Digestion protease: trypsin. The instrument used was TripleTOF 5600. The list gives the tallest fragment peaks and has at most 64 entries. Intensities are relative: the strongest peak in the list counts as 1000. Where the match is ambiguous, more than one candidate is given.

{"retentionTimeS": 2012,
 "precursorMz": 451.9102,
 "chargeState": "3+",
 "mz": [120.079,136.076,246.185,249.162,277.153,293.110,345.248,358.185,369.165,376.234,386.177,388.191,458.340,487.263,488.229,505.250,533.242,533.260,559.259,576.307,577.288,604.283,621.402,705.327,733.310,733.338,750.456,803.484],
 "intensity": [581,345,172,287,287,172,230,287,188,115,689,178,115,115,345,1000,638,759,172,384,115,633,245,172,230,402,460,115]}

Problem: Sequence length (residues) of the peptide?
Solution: Residue count: 12.

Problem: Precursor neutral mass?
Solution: 1352.709 Da, which is the difference m/z − 1.00728 multiplied by 3.

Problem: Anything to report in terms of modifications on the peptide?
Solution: No modifications to list.

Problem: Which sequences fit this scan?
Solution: RDGGFAEYIVVK
Estimated confidence: 0.99

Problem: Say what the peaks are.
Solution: 246.185: y(2); 345.248: y(3); 458.340: y(4); 621.402: y(5); 750.456: y(6); 386.177: b(4); 533.242: b(5); 604.283: b(6); 733.338: b(7); 505.250: b(9) 2+; 803.484: y(7)-H2O; 358.185: a(4); 120.079: imm F; 136.076: imm Y

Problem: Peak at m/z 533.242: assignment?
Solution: m/z 533.242 = b(5); the first 5 residues (RDGGF), charge 1+.

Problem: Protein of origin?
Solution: Galactitol 1-phosphate 5-dehydrogenase (gatD, P0A9S4, Escherichia coli), residues 113 to 124.

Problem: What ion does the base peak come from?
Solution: Assignment for m/z 505.250: b(9) 2+, i.e. the first 9 residues (RDGGFAEYI), charge 2+.